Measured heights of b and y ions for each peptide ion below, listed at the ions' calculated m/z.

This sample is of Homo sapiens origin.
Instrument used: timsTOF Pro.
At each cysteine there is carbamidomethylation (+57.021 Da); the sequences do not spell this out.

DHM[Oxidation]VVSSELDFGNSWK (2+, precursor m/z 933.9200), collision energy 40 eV
x = 253.093 int = 100 ion = b2
x = 400.129 int = 87 ion = b3
x = 420.224 int = 49 ion = y3
x = 499.197 int = 74 ion = b4
x = 534.267 int = 40 ion = y4
x = 591.289 int = 63 ion = y5
x = 598.265 int = 38 ion = b5
x = 685.297 int = 58 ion = b6
x = 738.357 int = 37 ion = y6
x = 853.384 int = 36 ion = y7
x = 966.468 int = 27 ion = y8
x = 1014.456 int = 23 ion = b9
x = 1129.483 int = 48 ion = b10
x = 1182.543 int = 66 ion = y10
x = 1269.575 int = 11 ion = y11
x = 1276.551 int = 35 ion = b11
x = 1333.573 int = 34 ion = b12
x = 1368.643 int = 31 ion = y12
x = 1534.648 int = 26 ion = b14

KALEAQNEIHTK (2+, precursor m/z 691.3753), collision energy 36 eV
x = 385.219 int = 100 ion = y3
x = 498.303 int = 67 ion = y4
x = 627.346 int = 74 ion = y5
x = 641.362 int = 47 ion = b6
x = 741.389 int = 49 ion = y6
x = 869.448 int = 40 ion = y7
x = 884.447 int = 59 ion = b8
x = 940.485 int = 79 ion = y8
x = 997.531 int = 86 ion = b9
x = 1069.527 int = 49 ion = y9
x = 1182.611 int = 59 ion = y10
x = 1253.648 int = 49 ion = y11

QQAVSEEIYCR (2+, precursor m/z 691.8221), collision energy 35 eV
x = 427.230 int = 100 ion = b4
x = 869.382 int = 45 ion = y6
x = 956.414 int = 92 ion = y7
x = 1055.483 int = 82 ion = y8
x = 1126.520 int = 78 ion = y9

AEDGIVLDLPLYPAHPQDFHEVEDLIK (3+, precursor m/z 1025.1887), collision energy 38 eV
x = 316.114 int = 86 ion = b3
x = 486.219 int = 100 ion = b5
x = 585.288 int = 51 ion = b6
x = 698.372 int = 60 ion = b7
x = 969.473 int = 20 ion = y16^2
x = 1026.015 int = 86 ion = y17^2
x = 1074.542 int = 65 ion = y18^2
x = 1131.084 int = 84 ion = y19^2
x = 1188.597 int = 57 ion = y20^2

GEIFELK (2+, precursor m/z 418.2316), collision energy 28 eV
x = 260.197 int = 100 ion = y2
x = 300.155 int = 63 ion = b3
x = 389.239 int = 73 ion = y3
x = 447.224 int = 67 ion = b4
x = 576.266 int = 62 ion = b5